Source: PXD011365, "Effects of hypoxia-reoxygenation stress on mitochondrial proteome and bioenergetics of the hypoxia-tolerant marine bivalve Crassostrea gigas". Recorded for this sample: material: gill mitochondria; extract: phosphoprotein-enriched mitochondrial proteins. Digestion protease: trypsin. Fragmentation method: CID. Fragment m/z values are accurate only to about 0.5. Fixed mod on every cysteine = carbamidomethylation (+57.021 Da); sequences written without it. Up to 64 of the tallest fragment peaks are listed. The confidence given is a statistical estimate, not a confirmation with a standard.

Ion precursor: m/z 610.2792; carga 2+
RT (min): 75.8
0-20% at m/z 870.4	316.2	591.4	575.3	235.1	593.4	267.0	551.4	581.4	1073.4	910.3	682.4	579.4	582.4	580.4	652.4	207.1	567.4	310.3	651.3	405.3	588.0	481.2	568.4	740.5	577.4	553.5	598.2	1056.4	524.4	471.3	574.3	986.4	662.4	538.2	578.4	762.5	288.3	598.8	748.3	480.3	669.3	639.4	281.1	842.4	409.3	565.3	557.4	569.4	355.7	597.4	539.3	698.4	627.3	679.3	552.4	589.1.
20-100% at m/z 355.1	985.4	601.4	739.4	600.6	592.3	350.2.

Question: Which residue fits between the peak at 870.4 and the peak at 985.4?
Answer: Here the gap is 115.0, a match for aspartate (D) with its residue mass of 115.0.

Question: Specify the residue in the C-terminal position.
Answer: That is lysine (K).

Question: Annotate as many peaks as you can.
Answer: 310.3 is y2 +YK, 551.4 is y4 +QI, 682.4 is y5 +M, 739.4 is y6 +G, 870.4 is y7 +M, 985.4 is y8 +D, 235.1 is b2 +YA, 350.2 is b3 +D, 481.2 is b4 +M, 538.2 is b5 +G, 669.3 is b6 +M, 910.3 is b8 +QI, 1073.4 is b9 +Y, 405.3 is y3-H2O, 651.3 is b6-H2O, 207.1 is a2, 1056.4 is y9 or b9-NH3, 601.4 is precursor-H2O^2+, 552.4 is y4 iso1, 740.5 is y6 iso1, 986.4 is y8 iso1

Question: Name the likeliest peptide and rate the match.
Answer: YADMGMQIYK [0.99]

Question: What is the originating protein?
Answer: Uncharacterized protein (A0A8W8LLD9), residues 215 to 224.

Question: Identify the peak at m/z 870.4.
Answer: The ion y7 gives the peak at m/z 870.4; it corresponds to the last 7 residues (MGMQIYK), charge 1+.